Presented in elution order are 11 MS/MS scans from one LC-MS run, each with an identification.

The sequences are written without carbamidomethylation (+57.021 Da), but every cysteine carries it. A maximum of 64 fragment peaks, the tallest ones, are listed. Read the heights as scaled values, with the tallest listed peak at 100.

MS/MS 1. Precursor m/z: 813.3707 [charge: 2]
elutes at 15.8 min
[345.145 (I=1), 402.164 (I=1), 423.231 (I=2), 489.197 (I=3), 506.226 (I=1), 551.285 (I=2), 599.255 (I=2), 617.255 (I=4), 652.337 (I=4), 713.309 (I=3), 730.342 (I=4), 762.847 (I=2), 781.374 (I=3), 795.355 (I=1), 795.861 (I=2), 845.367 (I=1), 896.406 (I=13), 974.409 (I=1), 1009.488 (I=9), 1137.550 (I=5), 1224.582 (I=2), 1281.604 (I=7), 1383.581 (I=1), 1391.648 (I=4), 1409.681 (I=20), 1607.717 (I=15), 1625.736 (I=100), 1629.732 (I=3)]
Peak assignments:
345.15: b3
402.16: b4
423.23: y3
489.20: b5
506.23: ETQF internal
551.29: y4
617.26: b6
652.34: y5
713.31: b7-NH3
730.34: b7
762.85: y13^2
781.37: y6
845.37: b8
896.41: y7
974.41: b9
1009.49: y8
1137.55: y9
1224.58: y10
1281.60: y11
1391.65: y12-H2O
1409.68: y12
1625.74: precursor
Candidate: TDQGSQIDETQFEK
Assignment confidence: 99%
Alternative assignments: none
Modifications: none; Monoisotopic mass: 1624.7217 Da; Observed mass: 1624.727 Da

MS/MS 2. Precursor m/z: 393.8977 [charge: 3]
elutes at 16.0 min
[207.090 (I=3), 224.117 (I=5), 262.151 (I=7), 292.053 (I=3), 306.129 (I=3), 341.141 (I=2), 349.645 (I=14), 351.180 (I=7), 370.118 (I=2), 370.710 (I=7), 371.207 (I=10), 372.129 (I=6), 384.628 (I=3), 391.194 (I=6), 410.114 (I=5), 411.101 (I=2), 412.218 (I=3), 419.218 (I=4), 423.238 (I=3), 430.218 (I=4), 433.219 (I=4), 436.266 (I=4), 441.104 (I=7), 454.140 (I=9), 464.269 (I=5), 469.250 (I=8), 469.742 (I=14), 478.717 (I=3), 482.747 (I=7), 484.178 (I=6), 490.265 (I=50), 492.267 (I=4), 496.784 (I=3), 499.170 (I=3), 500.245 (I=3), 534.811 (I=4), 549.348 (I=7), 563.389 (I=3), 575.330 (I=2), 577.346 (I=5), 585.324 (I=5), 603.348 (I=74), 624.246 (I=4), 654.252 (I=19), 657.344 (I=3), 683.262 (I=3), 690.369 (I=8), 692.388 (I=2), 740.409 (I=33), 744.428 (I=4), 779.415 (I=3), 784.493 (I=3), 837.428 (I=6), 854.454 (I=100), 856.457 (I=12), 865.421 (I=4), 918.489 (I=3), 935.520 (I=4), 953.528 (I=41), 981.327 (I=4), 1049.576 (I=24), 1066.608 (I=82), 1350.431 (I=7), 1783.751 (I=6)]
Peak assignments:
262.15: y2
351.18: VNH internal
370.71: y6^2
391.19: y3
419.22: y7-NH3^2
490.27: y4
577.35: b5
603.35: y5
740.41: y6
837.43: y7-NH3
854.45: y7
935.52: y8-H2O
953.53: y8
1049.58: y9-NH3
1066.61: y9
Candidate: ILVNHLVESR
Assignment confidence: 90%
Alternative assignments: none
Modifications: none; Monoisotopic mass: 1178.6772 Da; Observed mass: 1178.671 Da

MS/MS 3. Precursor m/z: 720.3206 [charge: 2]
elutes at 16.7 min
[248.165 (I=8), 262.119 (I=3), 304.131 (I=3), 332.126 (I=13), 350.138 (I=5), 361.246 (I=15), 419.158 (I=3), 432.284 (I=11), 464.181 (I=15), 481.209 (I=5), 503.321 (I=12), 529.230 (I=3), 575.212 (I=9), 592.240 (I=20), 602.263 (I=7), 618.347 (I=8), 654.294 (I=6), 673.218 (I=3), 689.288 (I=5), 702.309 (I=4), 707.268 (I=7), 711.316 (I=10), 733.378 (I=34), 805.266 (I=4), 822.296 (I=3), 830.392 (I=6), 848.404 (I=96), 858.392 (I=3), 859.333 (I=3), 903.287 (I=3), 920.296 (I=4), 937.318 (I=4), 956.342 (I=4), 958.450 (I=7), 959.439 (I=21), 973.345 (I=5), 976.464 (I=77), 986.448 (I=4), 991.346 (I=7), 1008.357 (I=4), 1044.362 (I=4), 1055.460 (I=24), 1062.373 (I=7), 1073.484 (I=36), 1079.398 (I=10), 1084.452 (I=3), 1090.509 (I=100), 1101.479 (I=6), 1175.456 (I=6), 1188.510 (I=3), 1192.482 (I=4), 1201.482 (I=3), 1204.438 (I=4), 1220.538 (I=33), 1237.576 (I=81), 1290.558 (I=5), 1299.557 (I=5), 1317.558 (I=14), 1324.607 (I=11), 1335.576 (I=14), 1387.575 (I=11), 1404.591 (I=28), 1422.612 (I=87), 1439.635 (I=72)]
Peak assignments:
248.17: y2
262.12: FN internal
332.13: b3-H2O
350.14: b3
361.25: y3
432.28: y4
464.18: b4
503.32: y5
575.21: b5-NH3
592.24: b5
618.35: y6
654.29: y12-NH3^2
707.27: b6
711.32: precursor-H2O^2
733.38: y7
805.27: b7-NH3
822.30: b7
830.39: y8-H2O
848.40: y8
920.30: b8-NH3
937.32: b8
958.45: y9-H2O
959.44: y9-NH3
976.46: y9
1008.36: b9
1062.37: b10-NH3
1073.48: y10-NH3
1079.40: b10
1090.51: y10
1175.46: b11-NH3
1192.48: b11
1220.54: y11-NH3
1237.58: y11
1324.61: y12
1439.64: precursor
Candidate: DSFNQDDDAALTK
Assignment confidence: 99%
Alternative assignments: none
Modifications: none; Monoisotopic mass: 1438.6212 Da; Observed mass: 1438.627 Da

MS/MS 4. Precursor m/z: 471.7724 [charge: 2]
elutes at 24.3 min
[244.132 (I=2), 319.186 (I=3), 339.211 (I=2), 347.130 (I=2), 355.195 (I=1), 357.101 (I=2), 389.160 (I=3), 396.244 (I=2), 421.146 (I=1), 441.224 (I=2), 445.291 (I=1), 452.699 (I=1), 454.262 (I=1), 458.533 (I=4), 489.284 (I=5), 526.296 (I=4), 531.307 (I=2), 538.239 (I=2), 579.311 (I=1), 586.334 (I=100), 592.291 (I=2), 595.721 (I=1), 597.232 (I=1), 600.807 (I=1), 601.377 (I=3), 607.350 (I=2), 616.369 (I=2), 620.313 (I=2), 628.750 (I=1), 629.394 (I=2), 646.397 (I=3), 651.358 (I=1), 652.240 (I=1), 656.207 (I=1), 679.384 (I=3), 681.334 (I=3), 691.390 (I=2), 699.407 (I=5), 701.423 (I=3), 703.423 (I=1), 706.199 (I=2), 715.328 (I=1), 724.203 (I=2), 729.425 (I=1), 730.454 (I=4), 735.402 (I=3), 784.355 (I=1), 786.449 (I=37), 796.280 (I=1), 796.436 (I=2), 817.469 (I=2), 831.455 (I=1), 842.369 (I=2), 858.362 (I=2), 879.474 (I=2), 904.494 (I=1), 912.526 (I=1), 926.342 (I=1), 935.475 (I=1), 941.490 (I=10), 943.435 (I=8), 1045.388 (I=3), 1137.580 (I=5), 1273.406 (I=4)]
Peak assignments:
244.13: b3
454.26: b5
489.28: y5
586.33: y6
699.41: y7
786.45: y8
Candidate: GVSLPGLGSR
Assignment confidence: 85%
Alternative assignments: none
Modifications: none; Monoisotopic mass: 941.5294 Da; Observed mass: 941.530 Da

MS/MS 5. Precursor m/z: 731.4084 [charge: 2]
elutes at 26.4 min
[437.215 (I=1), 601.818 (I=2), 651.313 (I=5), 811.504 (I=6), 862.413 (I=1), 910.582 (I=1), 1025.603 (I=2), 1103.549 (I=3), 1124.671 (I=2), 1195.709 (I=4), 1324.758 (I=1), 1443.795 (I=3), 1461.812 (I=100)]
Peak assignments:
437.22: b4
601.82: b11^2
651.31: b6
811.50: y7
862.41: b8
910.58: y8
1025.60: y9
1103.55: b10
1124.67: y10
1195.71: y11
1324.76: y12
1461.81: precursor
Candidate: HEAVDVPNLQVIK
Assignment confidence: 99%
Alternative assignments: none
Modifications: none; Monoisotopic mass: 1460.7987 Da; Observed mass: 1460.802 Da

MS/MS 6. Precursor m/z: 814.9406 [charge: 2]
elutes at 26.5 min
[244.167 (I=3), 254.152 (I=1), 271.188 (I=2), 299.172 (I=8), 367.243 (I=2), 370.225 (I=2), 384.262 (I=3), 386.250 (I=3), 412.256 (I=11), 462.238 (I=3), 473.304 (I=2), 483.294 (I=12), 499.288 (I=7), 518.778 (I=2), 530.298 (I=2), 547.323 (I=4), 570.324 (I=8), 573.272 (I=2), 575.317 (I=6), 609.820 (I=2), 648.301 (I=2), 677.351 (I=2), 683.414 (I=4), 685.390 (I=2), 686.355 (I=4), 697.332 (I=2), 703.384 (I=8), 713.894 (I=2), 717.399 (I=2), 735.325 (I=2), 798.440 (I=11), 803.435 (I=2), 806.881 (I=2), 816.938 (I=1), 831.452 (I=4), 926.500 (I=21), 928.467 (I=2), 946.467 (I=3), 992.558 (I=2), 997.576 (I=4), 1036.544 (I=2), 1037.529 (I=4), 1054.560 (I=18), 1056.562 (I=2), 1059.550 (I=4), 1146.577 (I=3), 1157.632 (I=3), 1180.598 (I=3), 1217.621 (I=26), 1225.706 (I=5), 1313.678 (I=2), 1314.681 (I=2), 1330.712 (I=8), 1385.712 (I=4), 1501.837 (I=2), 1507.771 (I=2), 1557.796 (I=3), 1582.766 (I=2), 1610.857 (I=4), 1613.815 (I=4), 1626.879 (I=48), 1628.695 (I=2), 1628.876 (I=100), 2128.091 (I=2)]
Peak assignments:
244.17: y2
299.17: b4
384.26: a5
412.26: b5
483.29: y5
518.78: y10-H2O^2
547.32: a6
570.32: y6
575.32: b6
683.41: y7
686.36: b7-NH3
703.38: b7
713.89: y13-NH3^2
798.44: y8
831.45: b8
926.50: y9
928.47: b9-H2O
946.47: b9
1036.54: y10-H2O
1037.53: y10-NH3
1054.56: y10
1059.55: b10
1146.58: b11
1217.62: y11
1313.68: y12-NH3
1314.68: b13
1330.71: y12
1385.71: b14
1628.88: precursor
Candidate: AGGLIYQQDLSPAAPK
Assignment confidence: 99%
Alternative assignments: none
Modifications: none; Monoisotopic mass: 1627.8570 Da; Observed mass: 1627.867 Da

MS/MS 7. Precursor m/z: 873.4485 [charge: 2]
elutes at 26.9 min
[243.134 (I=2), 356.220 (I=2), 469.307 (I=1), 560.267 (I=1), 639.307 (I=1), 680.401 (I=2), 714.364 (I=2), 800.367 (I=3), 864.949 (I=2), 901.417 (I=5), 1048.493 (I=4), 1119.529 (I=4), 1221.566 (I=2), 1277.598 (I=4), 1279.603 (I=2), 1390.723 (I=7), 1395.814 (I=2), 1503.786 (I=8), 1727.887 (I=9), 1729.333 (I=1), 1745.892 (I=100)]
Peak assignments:
243.13: b2
356.22: b3
469.31: b4
560.27: y10^2
639.31: y12^2
680.40: b7-H2O
800.37: y7
864.95: precursor-NH3^2
901.42: y8
1048.49: y9
1119.53: y10
1277.60: y12
1503.79: y14
1745.89: precursor
Candidate: IEILGTAFTSQHSDAR
Assignment confidence: 90%
Alternative assignments: none
Modifications: none; Monoisotopic mass: 1744.8744 Da; Observed mass: 1744.882 Da

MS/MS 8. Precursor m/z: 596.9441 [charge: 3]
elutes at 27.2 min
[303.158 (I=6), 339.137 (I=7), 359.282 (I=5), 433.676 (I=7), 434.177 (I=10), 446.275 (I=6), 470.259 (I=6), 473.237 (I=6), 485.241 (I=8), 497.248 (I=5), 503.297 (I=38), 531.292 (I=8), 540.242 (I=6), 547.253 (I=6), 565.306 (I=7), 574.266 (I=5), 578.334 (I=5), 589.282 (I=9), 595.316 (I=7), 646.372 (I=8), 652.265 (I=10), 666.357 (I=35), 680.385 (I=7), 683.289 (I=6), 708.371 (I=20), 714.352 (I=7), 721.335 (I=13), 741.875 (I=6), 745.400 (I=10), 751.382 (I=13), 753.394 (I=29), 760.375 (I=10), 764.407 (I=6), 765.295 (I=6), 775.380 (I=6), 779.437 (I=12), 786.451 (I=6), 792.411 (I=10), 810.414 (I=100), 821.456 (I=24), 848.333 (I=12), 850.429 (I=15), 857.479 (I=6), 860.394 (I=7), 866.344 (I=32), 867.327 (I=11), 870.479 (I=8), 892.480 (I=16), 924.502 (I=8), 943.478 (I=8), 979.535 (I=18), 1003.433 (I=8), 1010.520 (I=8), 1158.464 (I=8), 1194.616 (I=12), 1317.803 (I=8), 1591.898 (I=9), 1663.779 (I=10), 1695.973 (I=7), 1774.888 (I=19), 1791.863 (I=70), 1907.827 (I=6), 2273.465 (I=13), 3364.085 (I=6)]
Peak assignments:
446.28: y4
503.30: y5
666.36: y6
753.39: y7
765.30: b8
792.41: y8-H2O
810.41: y8
848.33: b9-H2O
866.34: b9
Candidate: GGVM[Oxidation]M[Oxidation]AADTLGSYGSLAR
Assignment confidence: 90%
Alternative assignments: none
Modifications: oxidation on M4 and oxidation on M5; Monoisotopic mass: 1787.8182 Da; Observed mass: 1787.810 Da

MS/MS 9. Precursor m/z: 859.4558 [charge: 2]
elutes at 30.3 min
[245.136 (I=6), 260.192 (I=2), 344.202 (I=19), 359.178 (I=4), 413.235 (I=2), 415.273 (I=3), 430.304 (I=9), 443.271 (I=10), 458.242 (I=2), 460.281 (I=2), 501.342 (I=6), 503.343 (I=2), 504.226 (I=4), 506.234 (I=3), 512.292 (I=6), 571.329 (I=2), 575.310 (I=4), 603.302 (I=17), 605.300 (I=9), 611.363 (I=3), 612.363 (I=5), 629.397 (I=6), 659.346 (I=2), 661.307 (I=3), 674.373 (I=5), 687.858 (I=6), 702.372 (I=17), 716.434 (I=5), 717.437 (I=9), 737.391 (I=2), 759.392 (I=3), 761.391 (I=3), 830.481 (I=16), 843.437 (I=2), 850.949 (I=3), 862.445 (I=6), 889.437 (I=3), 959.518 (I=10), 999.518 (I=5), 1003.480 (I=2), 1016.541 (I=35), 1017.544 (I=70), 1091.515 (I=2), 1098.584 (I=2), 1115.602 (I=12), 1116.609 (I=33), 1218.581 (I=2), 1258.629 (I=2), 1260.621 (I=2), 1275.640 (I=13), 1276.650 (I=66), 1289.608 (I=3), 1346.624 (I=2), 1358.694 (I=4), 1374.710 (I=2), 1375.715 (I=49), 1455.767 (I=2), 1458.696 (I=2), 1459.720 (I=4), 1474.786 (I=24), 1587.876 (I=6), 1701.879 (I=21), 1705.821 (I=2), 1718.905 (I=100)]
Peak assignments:
245.14: b2
344.20: b3
359.18: VVC internal
415.27: a4
430.30: y4
443.27: b4
458.24: VVCV internal
501.34: y5
575.31: a5
603.30: b5
629.40: y6
674.37: a6
687.86: y13^2
702.37: b6
716.43: y7
737.39: y14^2
759.39: b7
830.48: y8
850.95: precursor-NH3^2
959.52: y9
999.52: y10-NH3
1016.54: y10
1098.58: y11-NH3
1115.60: y11
1275.64: y12
1374.71: y13
1455.77: y14-H2O
Candidate: MLVVCVGENSQAGIIK
Assignment confidence: 99%
Alternative assignments: none
Modifications: only the fixed ones; Monoisotopic mass: 1716.8903 Da; Observed mass: 1716.897 Da

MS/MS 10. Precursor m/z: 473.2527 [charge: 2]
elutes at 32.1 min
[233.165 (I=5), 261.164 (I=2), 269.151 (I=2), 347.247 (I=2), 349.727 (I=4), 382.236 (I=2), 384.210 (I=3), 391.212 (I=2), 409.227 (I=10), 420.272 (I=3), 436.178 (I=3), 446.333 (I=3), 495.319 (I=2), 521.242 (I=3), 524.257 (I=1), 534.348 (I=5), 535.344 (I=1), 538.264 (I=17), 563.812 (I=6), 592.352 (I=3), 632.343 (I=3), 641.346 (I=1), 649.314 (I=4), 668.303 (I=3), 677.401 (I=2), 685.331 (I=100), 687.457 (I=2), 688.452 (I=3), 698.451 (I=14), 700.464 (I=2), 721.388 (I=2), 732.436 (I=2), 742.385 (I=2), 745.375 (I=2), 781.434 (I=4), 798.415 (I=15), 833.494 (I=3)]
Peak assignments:
233.17: a2
261.16: b2
391.21: y3-H2O
409.23: y3
521.24: y4-NH3
538.26: y4
668.30: y5-NH3
685.33: y5
798.42: y6
Candidate: FLFESFR
Assignment confidence: 90%
Alternative assignments: none
Modifications: none; Monoisotopic mass: 944.4756 Da; Observed mass: 944.491 Da

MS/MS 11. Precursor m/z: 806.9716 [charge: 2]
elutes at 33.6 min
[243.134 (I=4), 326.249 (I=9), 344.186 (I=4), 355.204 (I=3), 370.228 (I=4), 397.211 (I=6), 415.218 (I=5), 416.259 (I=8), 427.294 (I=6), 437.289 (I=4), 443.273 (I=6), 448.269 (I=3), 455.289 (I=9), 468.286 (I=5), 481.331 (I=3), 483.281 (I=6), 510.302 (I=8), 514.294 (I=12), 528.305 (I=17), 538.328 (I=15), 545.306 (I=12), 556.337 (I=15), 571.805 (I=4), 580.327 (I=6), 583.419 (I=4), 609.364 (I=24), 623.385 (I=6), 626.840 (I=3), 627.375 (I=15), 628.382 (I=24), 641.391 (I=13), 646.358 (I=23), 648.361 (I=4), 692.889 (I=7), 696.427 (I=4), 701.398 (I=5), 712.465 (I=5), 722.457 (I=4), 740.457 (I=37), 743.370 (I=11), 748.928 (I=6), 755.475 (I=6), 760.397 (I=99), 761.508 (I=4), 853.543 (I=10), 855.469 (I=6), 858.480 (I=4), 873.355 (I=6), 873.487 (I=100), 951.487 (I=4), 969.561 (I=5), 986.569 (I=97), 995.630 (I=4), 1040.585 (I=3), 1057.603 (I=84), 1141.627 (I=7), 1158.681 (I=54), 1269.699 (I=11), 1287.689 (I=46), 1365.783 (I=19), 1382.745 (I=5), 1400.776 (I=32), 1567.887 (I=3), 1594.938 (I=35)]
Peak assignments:
243.13: LE internal
326.25: b3
344.19: LET internal
415.22: LETA internal
416.26: y3
427.29: a4
455.29: b4
538.33: b5-H2O
545.31: y4
556.34: b5
609.36: b6-H2O
627.38: b6
646.36: y5
712.47: a7
722.46: b7-H2O
740.46: b7
743.37: y6-NH3
748.93: y13-NH3^2
760.40: y6
853.54: b8
855.47: y7-H2O
873.49: y7
986.57: y8
1040.59: y9-NH3
1057.60: y9
1141.63: y10-NH3
1269.70: y11-H2O
1287.69: y11
1400.78: y12
Candidate: VILETALLNTEQIR
Assignment confidence: 99%
Alternative assignments: none
Modifications: none; Monoisotopic mass: 1611.9196 Da; Observed mass: 1611.929 Da

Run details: The biological source of the sample is Phytophthora nicotianae. Sample details: material: zoospore flagella membrane fraction; time: zoospore stage; medium: V8 liquid medium, then 2% water agar for 7 days, zoospores released in water; extract: membrane-enriched (Mem-PER), SDS-PAGE gel band in-gel tryptic digest. Proteins were digested with trypsin. Run on timsTOF Pro.